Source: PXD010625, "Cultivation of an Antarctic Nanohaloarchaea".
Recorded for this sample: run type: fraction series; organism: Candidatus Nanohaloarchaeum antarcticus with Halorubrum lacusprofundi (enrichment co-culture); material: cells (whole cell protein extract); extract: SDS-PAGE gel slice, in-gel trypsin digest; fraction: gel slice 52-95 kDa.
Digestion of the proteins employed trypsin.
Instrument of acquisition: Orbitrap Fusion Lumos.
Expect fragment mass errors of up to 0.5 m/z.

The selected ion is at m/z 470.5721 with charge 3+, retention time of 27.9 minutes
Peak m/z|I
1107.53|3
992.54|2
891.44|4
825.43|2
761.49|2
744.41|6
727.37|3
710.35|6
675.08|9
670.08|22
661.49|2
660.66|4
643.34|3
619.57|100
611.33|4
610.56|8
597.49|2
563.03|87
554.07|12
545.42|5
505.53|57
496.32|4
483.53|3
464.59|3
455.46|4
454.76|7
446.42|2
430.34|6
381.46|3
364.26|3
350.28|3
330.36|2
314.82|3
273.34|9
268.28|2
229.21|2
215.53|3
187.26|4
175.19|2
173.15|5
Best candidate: ATLDTFTDDRVR (99%)
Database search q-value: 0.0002
Measured neutral mass: 1408.694 Da
Interpreted peaks: y10^2 (619.57), y9^2 (563.03), y8^2 (505.53), y11^2 (670.08), y9-H2O^2 (554.07), y4^2 (273.34), y10-H2O^2 (610.56), y7^2 (454.76), y6-NH3 (744.41), y3 (430.34), b2 (173.15), y4 (545.42), y8-H2O^2 (496.32), y6^2 (381.46), y5-NH3 (643.34), y9-NH3 (1107.53), b3-H2O (268.28), y1 (175.19), y8-NH3 (992.54), y6 (761.49)